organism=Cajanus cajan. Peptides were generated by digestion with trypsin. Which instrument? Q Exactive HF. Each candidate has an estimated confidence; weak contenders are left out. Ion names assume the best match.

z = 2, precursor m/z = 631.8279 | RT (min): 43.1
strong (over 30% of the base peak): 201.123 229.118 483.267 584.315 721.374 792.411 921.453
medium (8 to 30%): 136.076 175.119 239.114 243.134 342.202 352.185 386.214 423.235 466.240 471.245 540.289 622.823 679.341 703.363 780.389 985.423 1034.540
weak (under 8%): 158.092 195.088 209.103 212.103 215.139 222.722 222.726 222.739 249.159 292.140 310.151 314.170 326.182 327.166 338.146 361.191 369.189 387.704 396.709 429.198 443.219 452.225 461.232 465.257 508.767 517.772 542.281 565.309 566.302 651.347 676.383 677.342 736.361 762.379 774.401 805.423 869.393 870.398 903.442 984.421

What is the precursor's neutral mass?
1261.641 Da. Working: subtract the proton mass 1.00728 from the m/z, then multiply by 2.

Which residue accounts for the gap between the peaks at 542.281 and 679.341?
The observed gap, 137.060, agrees with the residue mass of histidine (H), 137.059.

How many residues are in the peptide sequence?
It contains 12 residues.

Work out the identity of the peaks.
y1-NH3 158.092; y1 175.119; a2 201.123; internal AH 209.103; internal PGG 212.103; internal LE-CO 215.139; b2 229.118; internal HT 239.114; internal LE 243.134; internal AHT-H2O 292.140; internal AHT 310.151; internal LEA 314.170; internal EAH 338.146; b3 342.202; y7-H2O++ 352.185; y7++ 361.191; y4-NH3 369.189; y4 386.214; y8-H2O++ 387.704; y8++ 396.709; y9-H2O++ 452.225; y9++ 461.232; y5-NH3 466.240; b4 471.245; y5 483.267; y10-H2O++ 508.767; y10++ 517.772; b5 542.281; y11-H2O++ 565.309; y6-H2O 566.302; y6 584.315; precursor-H2O++ 622.823; a6 651.347; b6 679.341; y7-H2O 703.363; y7 721.374; b7-H2O 762.379; y8-H2O 774.401; b7 780.389; y8 792.411; y9-H2O 903.442; y9 921.453; y10 1034.540

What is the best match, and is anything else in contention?
DLLEAHTPPGGR, probability 0.99

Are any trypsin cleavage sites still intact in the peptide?
The peptide contains none.